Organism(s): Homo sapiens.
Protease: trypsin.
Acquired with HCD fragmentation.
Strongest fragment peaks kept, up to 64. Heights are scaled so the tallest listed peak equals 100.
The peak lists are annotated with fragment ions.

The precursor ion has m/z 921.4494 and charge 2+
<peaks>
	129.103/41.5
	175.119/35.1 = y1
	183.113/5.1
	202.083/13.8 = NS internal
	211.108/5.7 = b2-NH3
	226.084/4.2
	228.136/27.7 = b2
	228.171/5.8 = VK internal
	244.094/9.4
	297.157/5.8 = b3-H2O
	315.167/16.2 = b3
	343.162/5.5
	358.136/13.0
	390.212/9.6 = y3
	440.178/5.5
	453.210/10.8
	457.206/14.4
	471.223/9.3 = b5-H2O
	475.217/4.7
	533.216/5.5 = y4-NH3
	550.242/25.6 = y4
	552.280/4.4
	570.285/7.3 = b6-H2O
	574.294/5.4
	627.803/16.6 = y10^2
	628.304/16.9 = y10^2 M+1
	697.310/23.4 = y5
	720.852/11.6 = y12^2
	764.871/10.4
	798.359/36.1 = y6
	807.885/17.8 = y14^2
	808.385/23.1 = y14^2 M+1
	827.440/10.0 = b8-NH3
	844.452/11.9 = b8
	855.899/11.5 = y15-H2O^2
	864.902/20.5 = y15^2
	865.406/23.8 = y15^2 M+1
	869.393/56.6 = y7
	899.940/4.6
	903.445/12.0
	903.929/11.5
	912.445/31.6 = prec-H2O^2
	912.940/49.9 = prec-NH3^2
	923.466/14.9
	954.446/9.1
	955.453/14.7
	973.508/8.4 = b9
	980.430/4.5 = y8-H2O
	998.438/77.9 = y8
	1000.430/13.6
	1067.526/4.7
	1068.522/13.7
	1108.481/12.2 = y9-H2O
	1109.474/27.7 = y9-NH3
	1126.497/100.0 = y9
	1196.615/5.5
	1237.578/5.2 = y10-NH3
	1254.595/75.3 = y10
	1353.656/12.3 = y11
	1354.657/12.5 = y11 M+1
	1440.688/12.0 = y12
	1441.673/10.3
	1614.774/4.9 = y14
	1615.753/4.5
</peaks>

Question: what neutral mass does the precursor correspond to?
Multiplying (m/z − 1.00728) by 2 gives a neutral mass of 1840.884 Da.

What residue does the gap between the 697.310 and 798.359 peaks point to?
Observed difference: 101.049. Matching residue: threonine (T). Residue mass: 101.048.

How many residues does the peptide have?
Peptide length = 16 residues.

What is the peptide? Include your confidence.
INSSSVKQEATFC[Carbamidomethyl]SQR
Assignment confidence: high, 99%

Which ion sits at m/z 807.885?
m/z 807.885: y14^2, the last 14 residues (SSSVKQEATFCSQR), charge 2+.

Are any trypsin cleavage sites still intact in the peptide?
No cut occurred after K7, so the count is 1.

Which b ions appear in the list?
b2, b3, b8 and b9.